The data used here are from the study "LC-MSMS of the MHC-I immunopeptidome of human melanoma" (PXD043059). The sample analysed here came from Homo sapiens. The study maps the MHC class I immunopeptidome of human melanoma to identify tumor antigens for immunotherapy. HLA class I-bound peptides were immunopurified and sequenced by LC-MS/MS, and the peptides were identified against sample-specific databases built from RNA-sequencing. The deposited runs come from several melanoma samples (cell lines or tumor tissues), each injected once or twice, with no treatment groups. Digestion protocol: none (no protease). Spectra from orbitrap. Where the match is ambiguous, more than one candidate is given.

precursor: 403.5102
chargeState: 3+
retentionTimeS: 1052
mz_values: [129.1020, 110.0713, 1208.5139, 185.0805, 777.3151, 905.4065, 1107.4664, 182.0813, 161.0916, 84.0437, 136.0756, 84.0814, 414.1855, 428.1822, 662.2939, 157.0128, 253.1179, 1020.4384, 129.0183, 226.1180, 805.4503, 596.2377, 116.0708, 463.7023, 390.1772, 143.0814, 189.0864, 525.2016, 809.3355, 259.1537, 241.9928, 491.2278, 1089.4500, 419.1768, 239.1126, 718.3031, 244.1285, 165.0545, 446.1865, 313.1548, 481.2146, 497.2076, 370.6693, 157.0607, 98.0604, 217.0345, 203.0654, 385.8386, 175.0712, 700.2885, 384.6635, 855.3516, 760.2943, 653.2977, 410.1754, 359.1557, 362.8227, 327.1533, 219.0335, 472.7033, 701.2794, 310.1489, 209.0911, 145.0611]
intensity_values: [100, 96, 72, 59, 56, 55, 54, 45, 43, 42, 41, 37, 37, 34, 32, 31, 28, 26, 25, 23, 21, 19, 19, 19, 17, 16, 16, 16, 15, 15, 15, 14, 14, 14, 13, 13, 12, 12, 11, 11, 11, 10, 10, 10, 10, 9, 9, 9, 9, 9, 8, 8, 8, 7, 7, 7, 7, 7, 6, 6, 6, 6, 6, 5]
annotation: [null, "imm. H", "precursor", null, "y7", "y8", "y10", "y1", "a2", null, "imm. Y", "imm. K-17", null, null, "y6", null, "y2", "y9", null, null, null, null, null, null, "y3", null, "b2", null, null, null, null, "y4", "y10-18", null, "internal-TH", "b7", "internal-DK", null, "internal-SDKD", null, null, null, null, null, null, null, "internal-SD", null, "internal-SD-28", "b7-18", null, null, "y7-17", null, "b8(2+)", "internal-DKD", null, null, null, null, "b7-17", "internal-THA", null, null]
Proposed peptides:
  TSDKDGNTHAY (99%)
Modifications: none; Molecular formula: C49H73N15O21; Calculated mass: 1207.5105 Da; Mass error: -1.5 ppm; Bonds covered: 9 of 10; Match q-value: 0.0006; Protein match: Microtubule-associated tumor suppressor 1 (MTUS1, Q9ULD2); Observed mass: 1207.509 Da; Order taken from the database: G6-N7